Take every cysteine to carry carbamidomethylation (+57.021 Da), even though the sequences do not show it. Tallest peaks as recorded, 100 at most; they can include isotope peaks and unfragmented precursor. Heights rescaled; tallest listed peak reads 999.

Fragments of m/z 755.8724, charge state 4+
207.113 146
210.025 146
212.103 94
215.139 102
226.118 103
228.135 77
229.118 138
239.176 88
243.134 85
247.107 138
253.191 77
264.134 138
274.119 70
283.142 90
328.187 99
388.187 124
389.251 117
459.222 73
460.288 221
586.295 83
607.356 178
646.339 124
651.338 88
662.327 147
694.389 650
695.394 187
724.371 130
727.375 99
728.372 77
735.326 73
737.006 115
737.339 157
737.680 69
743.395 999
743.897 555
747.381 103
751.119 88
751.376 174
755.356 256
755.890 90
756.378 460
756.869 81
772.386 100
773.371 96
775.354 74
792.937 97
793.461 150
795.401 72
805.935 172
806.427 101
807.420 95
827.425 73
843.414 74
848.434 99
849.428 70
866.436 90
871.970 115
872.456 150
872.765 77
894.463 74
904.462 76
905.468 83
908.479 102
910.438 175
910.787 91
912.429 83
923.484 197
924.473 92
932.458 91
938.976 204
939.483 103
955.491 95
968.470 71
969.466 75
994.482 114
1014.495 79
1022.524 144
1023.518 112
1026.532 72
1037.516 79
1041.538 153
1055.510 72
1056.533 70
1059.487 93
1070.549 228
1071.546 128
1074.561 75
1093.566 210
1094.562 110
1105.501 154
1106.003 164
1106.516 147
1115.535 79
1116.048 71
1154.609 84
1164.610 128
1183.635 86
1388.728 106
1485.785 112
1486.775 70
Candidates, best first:
1) QYLAQWLEKQDWEHAANDVSFATIR at M+1, 90%
Mods: none
Theoretical neutral mass: 3018.4624 Da
Explained intensity: 30%
Protein's organism: Homo sapiens
Observed mass: 3019.460 Da (M+1 peak)
Peak annotations: y6 (694.389), y4 (460.288), y10 (1093.566), y6 isotope (695.394), y5 (607.356), prec-17^4 (751.376), b18-17^2 isotope (1106.003), b18-17^2 (1105.501), y7 (793.461), y9 (1022.524), a2 (264.134), y11 (1164.610), b3-17 (388.187), y3 (389.251), y17^2 (994.482), y9 isotope (1023.518), y10 isotope (1094.562), y8 (908.479), b6-18 (772.386), b6-17 (773.371), prec-18^4 (751.119), y12^2 (651.338), b5-18 (586.295), y19^2 (1115.535), b8-18 (1014.495), b4-17 (459.222), b12^2 (795.401), b2-18 (274.119)

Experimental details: Sample from Homo sapiens. The sample: material: lung tissue; clinical group: lung adenocarcinoma tumor; method: nanoLC-MS/MS, Q Exactive Plus, data-dependent, label-free. Digestion: trypsin. The method of fragmentation was HCD.